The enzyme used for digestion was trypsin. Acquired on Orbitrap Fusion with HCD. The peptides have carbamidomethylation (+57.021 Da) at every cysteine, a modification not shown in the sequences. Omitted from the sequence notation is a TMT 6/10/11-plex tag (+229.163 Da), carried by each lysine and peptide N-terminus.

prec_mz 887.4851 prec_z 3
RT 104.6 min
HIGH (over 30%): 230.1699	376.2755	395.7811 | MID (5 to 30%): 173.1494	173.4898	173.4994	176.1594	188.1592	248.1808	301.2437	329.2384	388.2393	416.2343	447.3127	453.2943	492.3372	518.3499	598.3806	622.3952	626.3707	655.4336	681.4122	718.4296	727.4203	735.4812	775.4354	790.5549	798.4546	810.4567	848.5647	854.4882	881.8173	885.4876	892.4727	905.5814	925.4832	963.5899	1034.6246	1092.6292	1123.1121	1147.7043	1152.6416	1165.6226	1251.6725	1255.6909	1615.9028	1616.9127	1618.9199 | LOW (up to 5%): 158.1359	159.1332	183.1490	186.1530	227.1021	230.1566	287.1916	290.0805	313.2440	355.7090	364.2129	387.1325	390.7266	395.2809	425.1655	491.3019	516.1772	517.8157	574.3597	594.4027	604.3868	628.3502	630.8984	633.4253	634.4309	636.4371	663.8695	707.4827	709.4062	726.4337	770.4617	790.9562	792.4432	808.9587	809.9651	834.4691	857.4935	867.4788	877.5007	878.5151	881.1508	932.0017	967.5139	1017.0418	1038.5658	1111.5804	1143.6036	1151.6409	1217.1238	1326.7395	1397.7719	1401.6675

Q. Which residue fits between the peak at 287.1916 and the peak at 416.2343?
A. The observed gap, 129.0427, agrees with the residue mass of glutamate (E), 129.0426.

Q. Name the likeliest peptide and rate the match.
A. GEPLTASPECEIIEDGKK (very high)

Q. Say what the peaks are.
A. 376.28 -> y1 | 790.55 -> y3 | 395.78 -> y3^2+ | 905.58 -> y4 | 453.29 -> y4^2+ | 1034.62 -> y5 | 517.82 -> y5^2+ | 1147.70 -> y6 | 574.36 -> y6^2+ | 630.90 -> y7^2+ | 775.44 -> y9^2+ | 932.00 -> y12^2+ | 967.51 -> y13^2+ | 1123.11 -> y16^2+ | 287.19 -> b1 | 416.23 -> b2 | 626.37 -> b4 | 727.42 -> b5 | 798.45 -> b6 | 885.49 -> b7 | 1111.58 -> b9 | 709.41 -> b5-H2O | 867.48 -> b7-H2O | 388.24 -> a2 | 770.46 -> a6 | 857.49 -> a7 | 881.82 -> precursor-NH3^3+ | 387.13 -> internal PEC | 516.18 -> internal PECE | 230.17 -> tag ion